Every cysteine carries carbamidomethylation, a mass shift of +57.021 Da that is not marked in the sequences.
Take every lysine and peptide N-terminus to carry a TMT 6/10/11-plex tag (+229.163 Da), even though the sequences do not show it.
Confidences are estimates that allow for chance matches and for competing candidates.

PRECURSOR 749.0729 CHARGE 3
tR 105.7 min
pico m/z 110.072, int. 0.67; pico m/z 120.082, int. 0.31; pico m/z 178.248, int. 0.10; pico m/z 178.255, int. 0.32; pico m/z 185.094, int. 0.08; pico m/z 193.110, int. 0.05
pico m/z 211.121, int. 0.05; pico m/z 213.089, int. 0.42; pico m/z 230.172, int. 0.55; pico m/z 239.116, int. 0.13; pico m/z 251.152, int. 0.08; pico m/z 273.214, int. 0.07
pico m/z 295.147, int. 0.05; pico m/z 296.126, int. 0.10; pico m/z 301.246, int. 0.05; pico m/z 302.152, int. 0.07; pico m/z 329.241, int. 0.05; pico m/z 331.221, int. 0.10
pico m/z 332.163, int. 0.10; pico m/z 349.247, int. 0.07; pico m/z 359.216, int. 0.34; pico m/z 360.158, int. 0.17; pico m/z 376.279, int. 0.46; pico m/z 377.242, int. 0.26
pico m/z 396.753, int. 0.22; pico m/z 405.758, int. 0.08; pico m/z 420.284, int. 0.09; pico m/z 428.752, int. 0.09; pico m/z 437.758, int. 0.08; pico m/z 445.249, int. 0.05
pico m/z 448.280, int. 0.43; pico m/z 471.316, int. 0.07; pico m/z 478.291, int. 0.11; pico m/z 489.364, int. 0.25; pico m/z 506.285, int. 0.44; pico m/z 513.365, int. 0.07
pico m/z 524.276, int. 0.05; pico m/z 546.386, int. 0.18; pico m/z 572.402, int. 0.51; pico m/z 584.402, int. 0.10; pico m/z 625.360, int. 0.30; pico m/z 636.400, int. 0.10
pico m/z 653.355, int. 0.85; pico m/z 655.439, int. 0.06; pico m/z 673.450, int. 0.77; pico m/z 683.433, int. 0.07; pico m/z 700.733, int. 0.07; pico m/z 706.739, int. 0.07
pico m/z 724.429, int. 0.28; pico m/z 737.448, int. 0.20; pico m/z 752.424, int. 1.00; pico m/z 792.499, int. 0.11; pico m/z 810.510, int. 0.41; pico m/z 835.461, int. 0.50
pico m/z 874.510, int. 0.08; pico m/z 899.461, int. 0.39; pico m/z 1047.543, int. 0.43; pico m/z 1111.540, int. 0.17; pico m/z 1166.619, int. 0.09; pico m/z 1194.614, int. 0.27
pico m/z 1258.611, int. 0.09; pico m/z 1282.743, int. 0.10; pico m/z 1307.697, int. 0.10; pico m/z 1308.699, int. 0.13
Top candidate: EFFVM(+15.99)PDFIHTM(+15.99)IK (0.99)
Modified residues: oxidation on M5 and oxidation on M12; Elemental formula: C100[13C]8H163N19[15N]2O26S2; Monoisotopic mass: 2244.1729 Da; Precursor error: +10.7 ppm; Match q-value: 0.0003; Organism: Desulfitobacterium hafniense; Neutral mass: 2244.197 Da
Fragment annotation: immonium H at 110.072, immonium F at 120.082, int PD-CO at 185.094, int HT-CO at 211.121, int PD at 213.089, cleaved tag at 230.172, int HT at 239.116, int IH at 251.152, int FF at 295.147, a1 at 331.221, b1 at 359.216, int PDF at 360.158, y1 at 376.279, y5-CH4SO++ at 405.758, y5-H2O++ at 428.752, y5++ at 437.758, a2 at 478.291, y2 at 489.364, b2 at 506.285, y3-CH4SO at 572.402, a3 at 625.360, y3 at 636.400, b3 at 653.355, y4-CH4SO at 673.450, a4 at 724.429, y4 at 737.448, b4 at 752.424, y5-CH4SO at 810.510, b5-CH4SO at 835.461, y5 at 874.510, b5 at 899.461, b7-CH4SO at 1047.543, b7 at 1111.540, b8-CH4SO at 1194.614, b8 at 1258.611, y9-CH4SO at 1282.743, b9-CH4SO at 1307.697, b9-CH4SO isotope at 1308.699

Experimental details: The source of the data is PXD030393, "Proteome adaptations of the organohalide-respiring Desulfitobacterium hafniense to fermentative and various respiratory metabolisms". This sample is of Desulfitobacterium hafniense DCB-2 origin. Sample details: strain: DCB-2; material: cells; extract: OFF-Gel peptide fraction; fraction: 05. The digestion used trypsin. Precursors were fragmented using HCD; instrument: Orbitrap Fusion Lumos.